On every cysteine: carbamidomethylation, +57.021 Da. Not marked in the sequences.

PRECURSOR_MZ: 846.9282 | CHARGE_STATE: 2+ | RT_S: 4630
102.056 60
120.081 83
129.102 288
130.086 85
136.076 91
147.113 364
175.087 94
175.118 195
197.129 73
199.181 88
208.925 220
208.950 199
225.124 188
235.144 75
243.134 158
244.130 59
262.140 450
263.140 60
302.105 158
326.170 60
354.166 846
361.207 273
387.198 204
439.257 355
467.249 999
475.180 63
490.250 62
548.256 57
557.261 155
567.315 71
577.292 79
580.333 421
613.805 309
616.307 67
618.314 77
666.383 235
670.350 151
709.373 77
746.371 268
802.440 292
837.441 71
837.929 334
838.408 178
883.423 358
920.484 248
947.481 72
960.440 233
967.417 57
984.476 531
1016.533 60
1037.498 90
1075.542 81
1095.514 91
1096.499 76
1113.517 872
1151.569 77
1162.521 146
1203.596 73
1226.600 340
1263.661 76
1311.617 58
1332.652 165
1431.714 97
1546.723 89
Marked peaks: 147.113 = y1, 262.140 = y2, 361.207 = y3, 490.250 = y4, 618.314 = y5, 746.371 = y6, 883.423 = y7, 984.476 = y8, 1113.517 = y9, 557.261 = y9^2, 1226.600 = y10, 613.805 = y10^2, 670.350 = y11^2, 225.124 = b2, 354.166 = b3, 467.249 = b4, 580.333 = b5, 709.373 = b6, 947.481 = b8, 1075.542 = b9, 1203.596 = b10, 1332.652 = b11, 1431.714 = b12, 1546.723 = b13, 129.102 = y1-18, 130.086 = y1-17, 244.130 = y2-18, 1095.514 = y9-18, 1096.499 = y9-17, 548.256 = y9-18^2, 197.129 = a2, 326.170 = a3, 439.257 = a4, 837.929 = precursor-18^2, 838.408 = precursor-17^2, 243.134 = LE internal, 102.056 = imm E
Plausible peptides:
1. [Gln->pyro-Glu]-QLELIETHQQEVDK	99%
Mods: cyclisation to pyroglutamate on the N-terminus | Precursor error: +3.1 ppm | Intensity explained: 73% | Observed mass: 1691.842 Da | Order taken from the database: Q1-L2

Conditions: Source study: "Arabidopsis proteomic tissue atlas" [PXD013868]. Organism: Arabidopsis thaliana. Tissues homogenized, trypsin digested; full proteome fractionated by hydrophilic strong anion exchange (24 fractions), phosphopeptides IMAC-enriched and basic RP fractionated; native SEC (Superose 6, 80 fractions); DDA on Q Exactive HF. Conditions of this sample: strain: Columbia-0; genotype: wild type. The peptides come from proteins digested with trypsin. MS/MS on Q Exactive HF, fragmentation by HCD.